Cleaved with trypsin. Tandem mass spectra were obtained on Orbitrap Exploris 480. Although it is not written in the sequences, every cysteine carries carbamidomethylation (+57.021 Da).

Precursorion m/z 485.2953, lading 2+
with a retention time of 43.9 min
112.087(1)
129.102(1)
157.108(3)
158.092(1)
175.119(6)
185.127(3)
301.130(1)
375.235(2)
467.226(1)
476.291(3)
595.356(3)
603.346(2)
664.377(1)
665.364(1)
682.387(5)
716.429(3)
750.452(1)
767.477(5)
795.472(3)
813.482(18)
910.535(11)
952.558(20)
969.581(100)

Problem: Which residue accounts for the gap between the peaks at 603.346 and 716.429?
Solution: With a residue mass of 113.084, leucine or isoleucine (L/I) matches the gap of 113.083.

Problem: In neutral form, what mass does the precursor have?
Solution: It is 968.576 Da, since (m/z − 1.00728) × 2 gives that value.

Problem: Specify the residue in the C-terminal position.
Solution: That is arginine (R).

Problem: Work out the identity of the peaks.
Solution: [(969.58, "precursor"), (813.48, "y7"), (175.12, "y1"), (682.39, "b6"), (767.48, "a7"), (476.29, "precursor-H2O 2+"), (157.11, "y1-H2O"), (595.36, "b5"), (795.47, "b7"), (716.43, "y6"), (603.35, "y5"), (375.24, "y3"), (112.09, "imm(R-NH3)"), (664.38, "b6-H2O"), (665.36, "b6-NH3"), (158.09, "y1-NH3")]

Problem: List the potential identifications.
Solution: RPLVESIR (99%)

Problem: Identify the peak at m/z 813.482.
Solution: The peak at m/z 813.482 is assigned to y7, which represents the last 7 residues (PLVESIR), charge 1+.

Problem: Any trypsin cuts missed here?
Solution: Missed cleavages: none.